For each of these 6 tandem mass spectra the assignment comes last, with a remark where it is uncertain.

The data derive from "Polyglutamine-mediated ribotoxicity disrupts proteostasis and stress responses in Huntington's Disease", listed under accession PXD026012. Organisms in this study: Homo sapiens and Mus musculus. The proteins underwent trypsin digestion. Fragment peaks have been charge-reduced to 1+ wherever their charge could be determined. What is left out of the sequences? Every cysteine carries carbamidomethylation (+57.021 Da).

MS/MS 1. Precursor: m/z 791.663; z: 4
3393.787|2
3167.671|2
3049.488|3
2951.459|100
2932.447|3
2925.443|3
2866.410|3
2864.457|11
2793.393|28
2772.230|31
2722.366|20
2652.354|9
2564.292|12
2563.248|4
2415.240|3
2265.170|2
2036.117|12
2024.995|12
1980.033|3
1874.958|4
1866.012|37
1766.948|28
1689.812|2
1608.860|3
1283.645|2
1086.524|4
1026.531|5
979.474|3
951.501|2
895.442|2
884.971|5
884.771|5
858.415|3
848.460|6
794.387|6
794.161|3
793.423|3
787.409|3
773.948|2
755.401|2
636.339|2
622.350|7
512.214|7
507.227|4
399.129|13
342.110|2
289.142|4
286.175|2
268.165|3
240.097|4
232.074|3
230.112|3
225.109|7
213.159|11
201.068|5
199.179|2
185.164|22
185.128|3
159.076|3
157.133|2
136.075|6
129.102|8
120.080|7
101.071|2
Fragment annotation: no assignments
Best hit: none found

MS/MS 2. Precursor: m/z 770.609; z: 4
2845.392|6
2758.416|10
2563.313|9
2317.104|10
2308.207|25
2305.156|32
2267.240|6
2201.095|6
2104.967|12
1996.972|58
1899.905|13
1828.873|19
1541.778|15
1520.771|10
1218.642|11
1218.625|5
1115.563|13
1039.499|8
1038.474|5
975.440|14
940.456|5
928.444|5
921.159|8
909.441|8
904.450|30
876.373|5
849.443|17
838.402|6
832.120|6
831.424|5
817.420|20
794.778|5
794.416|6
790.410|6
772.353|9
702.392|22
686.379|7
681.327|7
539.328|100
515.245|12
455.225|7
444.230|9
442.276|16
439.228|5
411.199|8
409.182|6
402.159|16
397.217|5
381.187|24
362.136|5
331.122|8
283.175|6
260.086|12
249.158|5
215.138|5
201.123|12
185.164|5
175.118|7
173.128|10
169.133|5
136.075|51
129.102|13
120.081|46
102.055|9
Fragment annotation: 175.12 = y1, 442.28 = y4, 539.33 = y5, 702.39 = y6, 817.42 = y7, 904.45 = y8, 2104.97 = y18, 260.09 = b3, 331.12 = b4, 402.16 = b5, 515.25 = b6, 876.37 = b9, 975.44 = b10, 362.14 = int VDM[Oxidation], 102.06 = immonium E, 120.08 = immonium F, 136.08 = immonium Y
Best hit: SGDAAIVDM[Oxidation]VPGK[Crotonyl]PMCVESFSDYPPLGR
Confidence in the match: possible

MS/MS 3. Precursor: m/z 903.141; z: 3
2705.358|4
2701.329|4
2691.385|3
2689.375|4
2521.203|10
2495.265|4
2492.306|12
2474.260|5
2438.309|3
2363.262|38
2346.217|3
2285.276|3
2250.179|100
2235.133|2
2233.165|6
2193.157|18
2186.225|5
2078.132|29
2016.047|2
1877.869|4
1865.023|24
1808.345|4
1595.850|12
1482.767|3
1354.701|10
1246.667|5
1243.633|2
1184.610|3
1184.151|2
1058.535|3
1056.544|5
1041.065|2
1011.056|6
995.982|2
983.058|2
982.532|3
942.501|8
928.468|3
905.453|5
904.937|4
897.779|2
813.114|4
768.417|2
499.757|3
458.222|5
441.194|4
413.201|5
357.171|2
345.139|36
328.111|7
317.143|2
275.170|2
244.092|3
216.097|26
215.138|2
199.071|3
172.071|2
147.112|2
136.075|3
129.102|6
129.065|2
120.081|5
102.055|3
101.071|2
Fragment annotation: no assignments
Best hit: unassigned

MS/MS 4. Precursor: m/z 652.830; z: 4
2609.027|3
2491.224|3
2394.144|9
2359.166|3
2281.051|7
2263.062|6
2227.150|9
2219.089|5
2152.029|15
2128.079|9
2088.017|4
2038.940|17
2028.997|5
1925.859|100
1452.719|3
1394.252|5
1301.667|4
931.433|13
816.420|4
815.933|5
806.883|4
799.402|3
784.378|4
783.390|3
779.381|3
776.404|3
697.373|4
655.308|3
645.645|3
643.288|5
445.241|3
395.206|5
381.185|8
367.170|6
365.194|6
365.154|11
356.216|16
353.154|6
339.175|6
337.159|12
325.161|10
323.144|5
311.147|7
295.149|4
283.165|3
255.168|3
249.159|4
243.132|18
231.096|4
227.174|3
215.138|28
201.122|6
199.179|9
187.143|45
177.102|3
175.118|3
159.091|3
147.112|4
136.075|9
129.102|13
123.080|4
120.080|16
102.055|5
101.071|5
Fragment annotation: no assignments
Best hit: unidentified

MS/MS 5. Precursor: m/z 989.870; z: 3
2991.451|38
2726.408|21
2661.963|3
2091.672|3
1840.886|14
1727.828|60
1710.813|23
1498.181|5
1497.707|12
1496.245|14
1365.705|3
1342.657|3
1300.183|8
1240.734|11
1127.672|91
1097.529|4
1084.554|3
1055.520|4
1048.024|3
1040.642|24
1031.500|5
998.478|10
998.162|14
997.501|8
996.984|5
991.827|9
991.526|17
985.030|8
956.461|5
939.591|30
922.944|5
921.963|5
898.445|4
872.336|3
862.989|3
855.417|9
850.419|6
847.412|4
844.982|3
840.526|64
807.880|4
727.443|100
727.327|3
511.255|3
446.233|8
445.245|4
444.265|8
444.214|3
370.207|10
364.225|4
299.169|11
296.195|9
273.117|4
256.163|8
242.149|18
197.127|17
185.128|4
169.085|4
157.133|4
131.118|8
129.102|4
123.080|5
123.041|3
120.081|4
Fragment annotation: no assignments
Best hit: none found

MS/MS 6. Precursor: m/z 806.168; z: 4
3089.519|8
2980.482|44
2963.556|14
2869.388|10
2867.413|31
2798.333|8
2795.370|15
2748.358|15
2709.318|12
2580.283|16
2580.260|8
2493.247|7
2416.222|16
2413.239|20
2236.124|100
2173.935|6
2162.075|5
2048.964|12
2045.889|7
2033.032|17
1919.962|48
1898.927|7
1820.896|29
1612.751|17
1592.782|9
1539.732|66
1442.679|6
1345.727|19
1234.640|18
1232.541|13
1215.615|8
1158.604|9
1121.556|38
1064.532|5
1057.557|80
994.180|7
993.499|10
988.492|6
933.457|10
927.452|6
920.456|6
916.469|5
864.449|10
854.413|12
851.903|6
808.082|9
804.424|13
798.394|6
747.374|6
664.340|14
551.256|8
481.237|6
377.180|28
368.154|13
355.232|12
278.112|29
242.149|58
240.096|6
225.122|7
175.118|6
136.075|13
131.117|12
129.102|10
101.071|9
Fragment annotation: no assignments
Best hit: no peptide assigned